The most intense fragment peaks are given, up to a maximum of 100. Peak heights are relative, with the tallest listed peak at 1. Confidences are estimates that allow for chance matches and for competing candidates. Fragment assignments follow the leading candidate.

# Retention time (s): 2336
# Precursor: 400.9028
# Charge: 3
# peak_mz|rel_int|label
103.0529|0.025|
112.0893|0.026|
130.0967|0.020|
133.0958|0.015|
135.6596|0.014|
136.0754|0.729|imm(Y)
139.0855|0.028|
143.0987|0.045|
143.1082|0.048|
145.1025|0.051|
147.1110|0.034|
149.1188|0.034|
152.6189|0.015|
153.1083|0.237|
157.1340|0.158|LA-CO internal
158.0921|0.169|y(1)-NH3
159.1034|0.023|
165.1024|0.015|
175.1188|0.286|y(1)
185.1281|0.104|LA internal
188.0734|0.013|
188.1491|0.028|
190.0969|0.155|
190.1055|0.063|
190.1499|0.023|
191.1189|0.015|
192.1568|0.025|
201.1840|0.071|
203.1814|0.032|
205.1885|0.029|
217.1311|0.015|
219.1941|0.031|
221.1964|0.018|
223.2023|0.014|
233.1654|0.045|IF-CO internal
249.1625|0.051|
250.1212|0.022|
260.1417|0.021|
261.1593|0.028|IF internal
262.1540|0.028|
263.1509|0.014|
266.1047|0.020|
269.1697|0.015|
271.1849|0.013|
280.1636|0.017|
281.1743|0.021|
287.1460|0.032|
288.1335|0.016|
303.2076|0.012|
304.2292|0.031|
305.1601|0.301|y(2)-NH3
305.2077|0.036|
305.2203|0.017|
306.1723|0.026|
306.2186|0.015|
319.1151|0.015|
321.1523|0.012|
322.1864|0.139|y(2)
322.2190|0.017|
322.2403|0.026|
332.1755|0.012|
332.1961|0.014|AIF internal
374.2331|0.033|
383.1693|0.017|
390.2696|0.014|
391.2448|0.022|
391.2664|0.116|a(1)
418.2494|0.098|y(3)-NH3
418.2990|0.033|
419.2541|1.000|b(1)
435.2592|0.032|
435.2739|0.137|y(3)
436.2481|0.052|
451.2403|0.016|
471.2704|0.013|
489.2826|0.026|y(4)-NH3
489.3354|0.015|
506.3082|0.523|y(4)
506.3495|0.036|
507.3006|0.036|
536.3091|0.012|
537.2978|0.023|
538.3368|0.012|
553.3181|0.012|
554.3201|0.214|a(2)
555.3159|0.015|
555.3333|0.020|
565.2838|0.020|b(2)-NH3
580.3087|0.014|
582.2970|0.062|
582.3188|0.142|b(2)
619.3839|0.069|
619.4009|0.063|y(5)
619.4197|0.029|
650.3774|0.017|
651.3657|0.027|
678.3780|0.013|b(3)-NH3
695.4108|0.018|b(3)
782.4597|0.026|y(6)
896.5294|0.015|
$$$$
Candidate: [iTRAQ8plex]-NYLAIFR (confident, 99%)
Elemental formula: C50[13C]7H89N14[15N]O13; Calculated monoisotopic mass: 1199.6969 Da; Error: -8.6 ppm; Cleavages seen: 6 of 6; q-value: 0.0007; Organism: Felis catus; Precursor neutral mass: 1199.687 Da; Residues the ladder does not order: none

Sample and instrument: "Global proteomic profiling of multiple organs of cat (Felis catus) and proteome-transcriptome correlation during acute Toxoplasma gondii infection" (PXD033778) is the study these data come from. Taxonomy: Felis catus. Sample details: time: 7 days post-infection. The proteins were cleaved with trypsin. Spectra were acquired on TripleTOF 5600.